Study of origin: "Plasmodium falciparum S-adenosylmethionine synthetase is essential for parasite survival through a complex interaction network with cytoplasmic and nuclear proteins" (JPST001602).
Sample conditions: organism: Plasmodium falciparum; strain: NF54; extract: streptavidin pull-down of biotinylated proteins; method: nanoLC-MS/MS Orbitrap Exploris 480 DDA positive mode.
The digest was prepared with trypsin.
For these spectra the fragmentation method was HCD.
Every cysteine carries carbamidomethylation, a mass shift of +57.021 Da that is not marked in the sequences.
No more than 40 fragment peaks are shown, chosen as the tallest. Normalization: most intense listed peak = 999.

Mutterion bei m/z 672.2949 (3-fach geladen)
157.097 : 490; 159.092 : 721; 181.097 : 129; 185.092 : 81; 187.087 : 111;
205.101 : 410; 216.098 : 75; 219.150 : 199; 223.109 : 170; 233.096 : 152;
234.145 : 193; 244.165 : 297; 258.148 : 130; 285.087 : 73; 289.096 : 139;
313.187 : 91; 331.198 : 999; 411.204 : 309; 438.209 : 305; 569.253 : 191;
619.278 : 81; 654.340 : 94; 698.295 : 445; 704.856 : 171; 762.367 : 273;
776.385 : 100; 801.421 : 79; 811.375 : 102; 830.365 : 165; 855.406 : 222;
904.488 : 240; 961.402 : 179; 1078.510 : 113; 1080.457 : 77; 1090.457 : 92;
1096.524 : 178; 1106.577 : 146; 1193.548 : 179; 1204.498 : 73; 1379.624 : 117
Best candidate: HSNVMEINEMNNYYEK 0.90
PTMs: none | Explained intensity: 20% | Bond coverage: 7 of 15 | Measured neutral mass: 2013.863 Da
Assignments: b6 (698.30), b4 (438.21), b5 (569.25), y7 (961.40), y6 (830.37), y2-H2O (258.15), b7 (811.38), y8 (1090.46), y9 (1204.50)